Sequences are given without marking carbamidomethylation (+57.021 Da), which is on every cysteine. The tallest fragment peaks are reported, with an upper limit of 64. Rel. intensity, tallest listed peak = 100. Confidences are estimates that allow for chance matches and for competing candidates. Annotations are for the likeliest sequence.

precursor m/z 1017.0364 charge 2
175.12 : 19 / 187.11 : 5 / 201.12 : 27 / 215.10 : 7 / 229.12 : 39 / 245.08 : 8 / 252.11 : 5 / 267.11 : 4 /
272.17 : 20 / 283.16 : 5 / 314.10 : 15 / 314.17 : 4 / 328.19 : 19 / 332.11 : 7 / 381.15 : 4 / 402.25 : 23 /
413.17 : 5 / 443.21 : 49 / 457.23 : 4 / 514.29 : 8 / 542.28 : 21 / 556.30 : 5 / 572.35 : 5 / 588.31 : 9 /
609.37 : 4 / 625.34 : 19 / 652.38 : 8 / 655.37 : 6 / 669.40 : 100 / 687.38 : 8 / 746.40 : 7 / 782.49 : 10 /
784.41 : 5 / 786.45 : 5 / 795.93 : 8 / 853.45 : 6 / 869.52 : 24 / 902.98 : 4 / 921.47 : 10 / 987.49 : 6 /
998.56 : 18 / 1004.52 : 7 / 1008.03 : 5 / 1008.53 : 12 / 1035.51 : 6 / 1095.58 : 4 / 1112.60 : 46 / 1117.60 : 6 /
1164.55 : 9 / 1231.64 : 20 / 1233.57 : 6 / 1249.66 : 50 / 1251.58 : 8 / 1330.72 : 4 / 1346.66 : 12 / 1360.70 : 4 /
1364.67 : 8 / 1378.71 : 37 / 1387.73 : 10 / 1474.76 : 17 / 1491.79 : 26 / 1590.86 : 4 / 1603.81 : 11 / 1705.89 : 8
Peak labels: 175.12 y1 +R, 402.25 y4 +GAV, 572.35 y6 +GI, 669.40 y7 +P, 782.49 y8 +I, 869.52 y9 +S, 998.56 y10 +E, 1112.60 y11 +N, 1249.66 y12 +H, 625.34 y12 2+, 1378.71 y13 +E, 1491.79 y14 +L, 746.40 y14 2+, 1590.86 y15 +V, 795.93 y15 2+, 1705.89 y16 +D, 853.45 y16 2+, 902.98 y17 2+ +V, 229.12 b2 +DL, 328.19 b3 +V, 443.21 b4 +D, 542.28 b5 +V, 655.37 b6 +L, 784.41 b7 +E, 921.47 b8 +H, 1035.51 b9 +N, 1164.55 b10 +E, 1251.58 b11 +S, 1364.67 b12 +I, 652.38 y7-NH3, 1095.58 y11-NH3, 1231.64 y12-H2O, 1360.70 y13-H2O, 1474.76 y14-NH3, 1233.57 b11-H2O, 1346.66 b12-H2O, 201.12 a2, 514.29 a5, 1008.03 parent-H2O 2+, 1008.53 parent-NH3 2+, 187.11 internal-VD-CO, 215.10 internal-VD, 252.11 internal-HN, 267.11 internal-EH, 314.17 internal-VDV, 381.15 internal-EHN, 457.23 internal-DVLE
Ranking:
* DLVDVLEHNESIPGIGAVR, confident, 99%
Modified residues: none | Intensity explained: 85% | Cleavages seen: 14 of 18 | Stretches of unproven order: D1-L2, G14-I15, G16-V18

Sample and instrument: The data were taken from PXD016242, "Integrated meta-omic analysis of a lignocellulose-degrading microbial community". Recorded for this sample: organism: SEM1b microbial consortium (Ruminiclostridium thermocellum, Coprothermobacter proteolyticus, Methanothermobacter thermautotrophicus and others); material: cells from culture; medium: spruce cellulose medium; time: 13 h. The peptides result from digestion with trypsin. Spectra were recorded on Q Exactive using HCD fragmentation.